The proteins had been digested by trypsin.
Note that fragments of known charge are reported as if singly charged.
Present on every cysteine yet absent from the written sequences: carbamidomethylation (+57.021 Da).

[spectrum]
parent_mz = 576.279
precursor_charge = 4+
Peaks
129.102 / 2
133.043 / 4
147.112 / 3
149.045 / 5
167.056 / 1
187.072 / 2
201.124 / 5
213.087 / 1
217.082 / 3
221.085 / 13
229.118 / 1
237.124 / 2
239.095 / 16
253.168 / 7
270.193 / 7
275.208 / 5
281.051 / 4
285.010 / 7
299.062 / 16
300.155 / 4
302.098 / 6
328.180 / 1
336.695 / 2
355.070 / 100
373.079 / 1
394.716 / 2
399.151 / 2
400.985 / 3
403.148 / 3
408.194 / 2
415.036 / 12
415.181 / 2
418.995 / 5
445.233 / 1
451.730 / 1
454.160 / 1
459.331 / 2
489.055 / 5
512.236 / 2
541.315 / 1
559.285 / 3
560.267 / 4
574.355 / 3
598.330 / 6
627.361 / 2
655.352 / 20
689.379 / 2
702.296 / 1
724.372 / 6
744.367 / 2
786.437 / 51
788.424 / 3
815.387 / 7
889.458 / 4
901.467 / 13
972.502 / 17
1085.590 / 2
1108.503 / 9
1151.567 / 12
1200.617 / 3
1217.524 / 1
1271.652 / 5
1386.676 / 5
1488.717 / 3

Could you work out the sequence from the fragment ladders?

Converting the precursor at m/z 576.279 (4+) to neutral mass gives 2301.087 Da.

y ladder as read from the C-terminus, with water plus a proton (19.018) as the base:
y1 147.112: +128.094 = K
y2 275.208: +128.096 = K
y4 459.331: +184.123 = a gap (could be A + L/I, in either order)
y5 574.355: +115.024 = D
y6 689.379: +115.024 = D
y7 786.437: +97.058 = P
y8 901.467: +115.030 = D
y9 972.502: +71.035 = A
y10 1085.590: +113.088 = L/I
y11 1200.617: +115.027 = D
y12 1271.652: +71.035 = A
y13 1386.676: +115.024 = D
Delta (MH+ - last y): 915.42 = an open gap

Series: b; read from: N-terminus; start: a proton (1.007):
b2 270.193: +269.186 = a gap (could be L/I + R, in either order)
b ion 541.315: +271.122 = a gap (could be D + R, in either order)
b ion 598.330: +57.015 = G
b ion 655.352: +57.022 = G
b ion 815.387: +160.035 = C(+57.02)
b ion 1217.524: +402.137 = an open gap

Across the two ladders, b 815.387 to the complement of y 1386.676: 101.04 = T

Result: <gap 269.186><gap 271.122>GGCTDADLADPDD<gap 184.123>KK, incomplete where a mass is shown. L = Leu or Ile.

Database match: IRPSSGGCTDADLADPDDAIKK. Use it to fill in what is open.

- IR: calculated 269.185, observed 269.186
- PSS: calculated 271.117, observed 271.122
- AI: calculated 184.121, observed 184.123
The peptide's calculated mass is 2301.091 Da.

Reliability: 0.99
Matched peaks: 129.10 is y1-H2O, 133.04 is imm C(cam), 147.11 is y1, 253.17 is b2-NH3, 270.19 is b2, 275.21 is y2, 300.16 is int. ADL, 302.10 is int. DAD, 328.18 is b7++, 399.15 is int. ADPD, 403.15 is int. TDAD, 408.19 is b8++, 415.18 is int. DADL, 459.33 is y4, 512.24 is int. PDDAI, 541.32 is b5, 574.36 is y5, 598.33 is b6, 627.36 is a7, 655.35 is b7, 689.38 is y6, 744.37 is y14++, 786.44 is y7, 815.39 is b8, 901.47 is y8, 972.50 is y9, 1085.59 is y10, 1200.62 is y11, 1217.52 is b12, 1271.65 is y12, 1386.68 is y13